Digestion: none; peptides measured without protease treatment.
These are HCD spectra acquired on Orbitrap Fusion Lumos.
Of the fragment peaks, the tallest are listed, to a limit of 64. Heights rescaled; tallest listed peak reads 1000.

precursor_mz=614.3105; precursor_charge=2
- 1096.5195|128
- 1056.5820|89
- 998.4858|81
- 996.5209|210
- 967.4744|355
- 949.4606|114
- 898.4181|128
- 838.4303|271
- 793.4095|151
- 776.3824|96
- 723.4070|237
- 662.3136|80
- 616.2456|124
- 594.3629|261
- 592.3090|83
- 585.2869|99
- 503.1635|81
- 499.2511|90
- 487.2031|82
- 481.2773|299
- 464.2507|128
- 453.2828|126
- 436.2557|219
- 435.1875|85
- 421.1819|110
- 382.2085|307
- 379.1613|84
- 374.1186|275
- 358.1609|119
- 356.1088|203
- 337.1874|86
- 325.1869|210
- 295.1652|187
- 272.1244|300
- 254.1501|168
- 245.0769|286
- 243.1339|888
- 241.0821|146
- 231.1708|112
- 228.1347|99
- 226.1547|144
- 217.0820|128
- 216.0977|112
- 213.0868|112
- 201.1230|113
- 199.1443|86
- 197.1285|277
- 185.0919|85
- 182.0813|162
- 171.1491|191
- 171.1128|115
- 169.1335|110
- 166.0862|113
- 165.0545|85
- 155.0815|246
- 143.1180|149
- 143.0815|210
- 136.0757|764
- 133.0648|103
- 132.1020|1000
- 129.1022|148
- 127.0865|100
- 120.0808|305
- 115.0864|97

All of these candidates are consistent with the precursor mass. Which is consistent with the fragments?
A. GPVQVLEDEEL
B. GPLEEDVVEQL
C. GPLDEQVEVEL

A, peptide GPVQVLEDEEL. A count of matched b and y ions gives 10 for A, 3 for B and 4 for C.

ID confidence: confident, 99%
Annotation: a2 (127.0865) | y1 (132.1020) | b2 (155.0815) | a3 (226.1547) | y2-H2O (243.1339) | b3 (254.1501) | int(PVQ) (325.1869) | int(EDE-H2O) (356.1088) | int(LED) (358.1609) | int(EDE) (374.1186) | b4 (382.2085) | a5 (453.2828) | b5-NH3 (464.2507) | b5 (481.2773) | y4-H2O (487.2031) | int(EDEE) (503.1635) | b6 (594.3629) | y5-H2O (616.2456) | b7 (723.4070) | b8 (838.4303) | b9-H2O (949.4606) | b9 (967.4744) | b10 (1096.5195)